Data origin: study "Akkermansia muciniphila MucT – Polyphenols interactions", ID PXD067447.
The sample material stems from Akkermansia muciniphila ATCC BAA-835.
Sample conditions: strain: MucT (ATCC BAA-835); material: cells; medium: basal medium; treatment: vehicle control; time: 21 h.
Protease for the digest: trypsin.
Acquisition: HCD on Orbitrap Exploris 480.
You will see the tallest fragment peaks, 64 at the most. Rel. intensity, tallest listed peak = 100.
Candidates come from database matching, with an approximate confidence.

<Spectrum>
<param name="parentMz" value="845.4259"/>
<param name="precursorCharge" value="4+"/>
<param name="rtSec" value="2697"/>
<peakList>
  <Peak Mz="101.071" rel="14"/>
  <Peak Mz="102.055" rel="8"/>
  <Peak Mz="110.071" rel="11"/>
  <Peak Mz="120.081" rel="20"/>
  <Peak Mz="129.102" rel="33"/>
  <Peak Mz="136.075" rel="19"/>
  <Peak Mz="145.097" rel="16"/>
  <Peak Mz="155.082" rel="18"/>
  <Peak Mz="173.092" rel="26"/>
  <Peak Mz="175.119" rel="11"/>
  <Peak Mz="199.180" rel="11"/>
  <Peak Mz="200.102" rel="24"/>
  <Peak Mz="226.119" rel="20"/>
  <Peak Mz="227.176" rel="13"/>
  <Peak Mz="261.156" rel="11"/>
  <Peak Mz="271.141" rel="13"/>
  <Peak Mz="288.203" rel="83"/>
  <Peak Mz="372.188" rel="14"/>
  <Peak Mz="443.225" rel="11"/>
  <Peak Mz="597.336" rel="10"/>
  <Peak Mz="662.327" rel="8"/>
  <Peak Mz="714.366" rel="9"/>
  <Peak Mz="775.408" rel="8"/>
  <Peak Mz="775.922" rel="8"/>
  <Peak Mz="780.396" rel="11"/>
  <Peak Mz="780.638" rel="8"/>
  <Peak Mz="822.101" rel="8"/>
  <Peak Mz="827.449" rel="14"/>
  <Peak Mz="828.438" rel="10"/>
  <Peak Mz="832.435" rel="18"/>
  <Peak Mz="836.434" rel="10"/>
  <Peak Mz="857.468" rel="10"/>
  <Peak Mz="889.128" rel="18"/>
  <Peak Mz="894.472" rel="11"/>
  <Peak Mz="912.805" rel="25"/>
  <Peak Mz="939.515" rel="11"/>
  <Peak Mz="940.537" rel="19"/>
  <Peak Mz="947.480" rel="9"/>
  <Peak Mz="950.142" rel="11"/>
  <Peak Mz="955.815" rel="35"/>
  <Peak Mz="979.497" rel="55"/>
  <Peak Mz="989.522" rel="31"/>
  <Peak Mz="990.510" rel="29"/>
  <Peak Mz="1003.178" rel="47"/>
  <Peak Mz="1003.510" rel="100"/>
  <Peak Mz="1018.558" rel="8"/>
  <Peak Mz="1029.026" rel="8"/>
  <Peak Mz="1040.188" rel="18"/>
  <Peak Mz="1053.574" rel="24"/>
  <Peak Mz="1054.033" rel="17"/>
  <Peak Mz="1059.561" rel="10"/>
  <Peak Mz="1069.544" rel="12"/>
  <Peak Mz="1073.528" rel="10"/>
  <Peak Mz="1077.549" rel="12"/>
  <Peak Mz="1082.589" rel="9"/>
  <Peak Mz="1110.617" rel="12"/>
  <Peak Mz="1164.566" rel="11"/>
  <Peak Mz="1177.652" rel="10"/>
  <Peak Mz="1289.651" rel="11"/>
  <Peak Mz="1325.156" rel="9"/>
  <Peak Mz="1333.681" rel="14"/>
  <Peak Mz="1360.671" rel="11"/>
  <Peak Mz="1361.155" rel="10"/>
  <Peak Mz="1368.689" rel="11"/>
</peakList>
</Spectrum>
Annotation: 175.119 y1 | 288.203 y2 | 597.336 y5 | 939.515 y8 | 775.922 y13++ | 857.468 y14++ | 989.522 y16++ | 1053.574 y17++ | 1289.651 y21++ | 889.128 y22+++ | 1368.689 y23++ | 912.805 y23+++ | 955.815 y24+++ | 979.497 y25+++ | 1003.178 y26+++ | 1069.544 y28+++ | 173.092 b2 | 372.188 b4 | 443.225 b5 | 155.082 b2-H2O | 226.119 b3-H2O | 145.097 a2 | 199.180 int. LI-CO | 200.102 int. AQ | 227.176 int. LI | 271.141 int. AQA | 101.071 imm. Q | 102.055 imm. E | 136.075 imm. Y | 1003.510 y26+++ M+1
ID: ATAQAAEASDEDLKTYYNLIRDQLTPPDLR
ID confidence: 0.99
Molecular formula: C146H232N40O52
Precursor error: +0.2 ppm
Share of listed intensity explained: 62%
Cleavages seen: 15 of 29
Organism: Akkermansia muciniphila
Observed mass: 3377.674 Da
Order taken from the database: A1-T2, A3-Q4, D10-L13, T15-Y16, N18-D22, Q23-T25, P26-D28